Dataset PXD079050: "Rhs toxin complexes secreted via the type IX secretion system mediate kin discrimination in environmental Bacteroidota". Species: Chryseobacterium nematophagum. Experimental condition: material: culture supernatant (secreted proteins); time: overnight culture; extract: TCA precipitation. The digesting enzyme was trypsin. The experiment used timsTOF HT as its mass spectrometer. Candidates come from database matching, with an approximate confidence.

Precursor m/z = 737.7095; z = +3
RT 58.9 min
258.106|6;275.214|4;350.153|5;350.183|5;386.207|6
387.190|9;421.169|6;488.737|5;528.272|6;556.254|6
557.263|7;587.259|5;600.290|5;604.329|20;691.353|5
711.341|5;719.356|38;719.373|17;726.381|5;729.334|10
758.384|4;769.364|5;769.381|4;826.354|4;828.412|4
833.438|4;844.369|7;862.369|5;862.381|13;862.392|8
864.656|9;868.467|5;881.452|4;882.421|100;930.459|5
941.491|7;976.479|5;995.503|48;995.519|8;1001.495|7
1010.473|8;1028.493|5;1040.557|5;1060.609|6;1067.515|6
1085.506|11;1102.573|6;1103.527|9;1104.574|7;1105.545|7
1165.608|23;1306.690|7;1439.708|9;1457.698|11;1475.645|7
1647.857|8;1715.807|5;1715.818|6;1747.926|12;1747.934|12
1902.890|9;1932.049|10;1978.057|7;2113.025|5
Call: STSLTQEDLAGILYDSLQEK [90%]
Modifications: none
Theoretical neutral mass: 2210.0954 Da
Mass error: +5.1 ppm
Bond coverage: 7 of 19
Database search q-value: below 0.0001
Measured neutral mass: 2210.107 Da
Marked peaks: 258.106: b3-H2O | 386.207: y3-H2O | 387.190: y3-NH3 | 604.329: y5 | 719.356: y6 | 729.334: b7-H2O | 844.369: b8-H2O | 862.381: b8 | 882.421: y7 | 995.503: y8 | 1028.493: b10-H2O | 1085.506: b11-H2O | 1103.527: b11 | 1165.608: y10